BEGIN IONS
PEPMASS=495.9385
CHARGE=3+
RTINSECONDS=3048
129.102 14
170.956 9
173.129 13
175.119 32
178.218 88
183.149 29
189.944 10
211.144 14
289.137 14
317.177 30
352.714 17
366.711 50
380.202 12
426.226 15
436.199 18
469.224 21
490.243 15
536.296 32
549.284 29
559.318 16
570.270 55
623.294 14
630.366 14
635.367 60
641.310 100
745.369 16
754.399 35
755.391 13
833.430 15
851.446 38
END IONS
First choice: K(gg)HGVVPLATYMR (prob. 99%)
Modifications: a diglycine remnant of ubiquitin on K1 | Formula: C66H108N20O17S | Calculated monoisotopic mass: 1484.7922 Da | Share of listed intensity explained: 64% | Bonds covered: 8 of 11 | Protein's organism: Homo sapiens | Observed mass: 1484.794 Da
Annotated peaks:
  641.310 y5
  635.367 b5
  570.270 y4
  366.711 b6²⁺
  851.446 y7
  754.399 y6
  536.296 b4
  175.119 y1
  183.149 internal PL-CO
  469.224 y3
  426.226 y7²⁺
  833.430 y7-H2O
  289.137 y2-NH3
  623.294 y5-H2O
  211.144 internal PL
  380.202 b2

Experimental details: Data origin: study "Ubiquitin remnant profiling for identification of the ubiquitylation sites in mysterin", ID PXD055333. Derived from Homo sapiens. Enzyme used for proteolysis: trypsin. Setup: Orbitrap Fusion Lumos, HCD.